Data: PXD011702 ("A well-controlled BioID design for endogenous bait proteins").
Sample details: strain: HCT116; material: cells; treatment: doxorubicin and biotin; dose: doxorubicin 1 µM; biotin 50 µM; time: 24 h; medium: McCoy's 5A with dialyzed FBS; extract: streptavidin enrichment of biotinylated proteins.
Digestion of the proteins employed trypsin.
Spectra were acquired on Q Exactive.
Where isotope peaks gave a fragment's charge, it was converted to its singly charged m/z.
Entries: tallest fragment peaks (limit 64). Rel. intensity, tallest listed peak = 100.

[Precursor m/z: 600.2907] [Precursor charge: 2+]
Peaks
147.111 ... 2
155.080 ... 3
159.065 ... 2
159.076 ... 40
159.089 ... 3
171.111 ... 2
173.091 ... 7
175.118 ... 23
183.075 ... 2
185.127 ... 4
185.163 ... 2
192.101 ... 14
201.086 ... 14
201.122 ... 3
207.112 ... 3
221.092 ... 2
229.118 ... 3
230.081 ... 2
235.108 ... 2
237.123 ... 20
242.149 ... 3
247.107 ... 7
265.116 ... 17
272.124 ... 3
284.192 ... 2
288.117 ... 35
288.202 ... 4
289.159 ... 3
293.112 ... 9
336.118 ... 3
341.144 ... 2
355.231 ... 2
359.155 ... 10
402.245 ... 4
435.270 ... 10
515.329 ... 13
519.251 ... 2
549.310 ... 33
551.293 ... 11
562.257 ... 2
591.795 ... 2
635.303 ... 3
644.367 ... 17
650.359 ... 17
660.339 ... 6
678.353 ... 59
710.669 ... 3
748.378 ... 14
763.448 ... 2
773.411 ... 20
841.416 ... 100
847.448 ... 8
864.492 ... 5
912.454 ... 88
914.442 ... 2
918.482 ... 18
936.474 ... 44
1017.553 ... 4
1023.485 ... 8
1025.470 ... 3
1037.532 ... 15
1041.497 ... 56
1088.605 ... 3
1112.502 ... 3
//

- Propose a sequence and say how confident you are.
  SAEAYENFLR
Estimated probability: 0.99

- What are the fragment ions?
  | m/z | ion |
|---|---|
| 175.118 | y1 |
| 288.202 | y2 |
| 435.270 | y3 |
| 549.310 | y4 |
| 678.353 | y5 |
| 841.416 | y6 |
| 912.454 | y7 |
| 1041.497 | y8 |
| 159.076 | b2 |
| 288.117 | b3 |
| 359.155 | b4 |
| 660.339 | y5-18 |
| 1023.485 | y8-18 |
| 341.144 | b4-18 |
| 173.091 | internal-AE-28 |
| 183.075 | internal-AE-18 |
| 201.086 | internal-AE |
| 207.112 | internal-AY-28 |
| 235.108 | internal-AY |
| 265.116 | internal-YE-28 |
| 272.124 | internal-AEA |
| 293.112 | internal-YE |